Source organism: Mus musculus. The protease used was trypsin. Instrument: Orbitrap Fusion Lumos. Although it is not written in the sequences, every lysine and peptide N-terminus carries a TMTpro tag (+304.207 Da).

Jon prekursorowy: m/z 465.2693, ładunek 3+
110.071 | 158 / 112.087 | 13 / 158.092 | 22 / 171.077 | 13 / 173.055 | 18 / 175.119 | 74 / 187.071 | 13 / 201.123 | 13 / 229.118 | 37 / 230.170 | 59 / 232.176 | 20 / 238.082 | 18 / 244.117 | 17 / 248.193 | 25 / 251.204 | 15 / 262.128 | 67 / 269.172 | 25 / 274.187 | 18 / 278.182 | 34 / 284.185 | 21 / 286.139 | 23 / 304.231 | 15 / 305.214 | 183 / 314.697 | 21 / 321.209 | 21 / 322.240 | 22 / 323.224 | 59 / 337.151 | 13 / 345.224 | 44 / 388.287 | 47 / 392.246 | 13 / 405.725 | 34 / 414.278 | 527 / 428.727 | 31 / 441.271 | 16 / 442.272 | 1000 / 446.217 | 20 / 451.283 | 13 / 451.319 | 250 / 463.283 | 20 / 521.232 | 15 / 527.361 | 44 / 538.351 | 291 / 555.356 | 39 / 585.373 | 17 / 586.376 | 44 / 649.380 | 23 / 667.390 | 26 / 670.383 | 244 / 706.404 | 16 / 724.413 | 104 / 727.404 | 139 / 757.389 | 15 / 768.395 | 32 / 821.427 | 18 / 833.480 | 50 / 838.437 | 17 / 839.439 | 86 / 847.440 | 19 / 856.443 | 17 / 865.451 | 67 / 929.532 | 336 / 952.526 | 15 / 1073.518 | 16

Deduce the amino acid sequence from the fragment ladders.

The neutral mass of the precursor (m/z 465.2693, 3+) is 1392.786 Da.

The y ladder begins at 19.018 (water plus a proton) and is read from the C-terminus:
y1 451.319: +432.301 = K(+304.21)
y2 538.351: +87.032 = S
y3 667.390: +129.039 = E
y4 724.413: +57.023 = G
y5 839.439: +115.026 = D
y6 952.526: +113.087 = L/I
Subtract the last y ion from the whole peptide (MH+): 441.27 = H with the terminal +304.21

b-ion series, N-terminus onward, starting at 1.007 (a proton):
b1 442.272: +441.265 = H with the terminal +304.21
b2 555.356: +113.084 = L/I
b3 670.383: +115.027 = D
b4 727.404: +57.021 = G
b5 856.443: +129.039 = E
MH+ less water exceeds the last b ion by 519.34, corresponding to a gap (could be K(+304.21) + S, in either order)

The spectrum matches HLDGESK, whose calculated mass is 1392.786 Da. The mass differences alone cannot distinguish L from I.

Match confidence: confident
Annotation:
mz,ion
110.071,immonium H
173.055,DG internal
187.071,GE internal
201.123,LD-CO internal
229.118,LD internal
278.182,b2 2+
286.139,LDG internal
305.214,whole tag
414.278,a1
428.727,b5 2+
442.272,b1
451.319,y1
527.361,a2
538.351,y2
555.356,b2
649.380,y3-H2O
667.390,y3
670.383,b3
706.404,y4-H2O
724.413,y4
727.404,b4
821.427,y5-H2O
838.437,b5-H2O
839.439,y5
856.443,b5
952.526,y6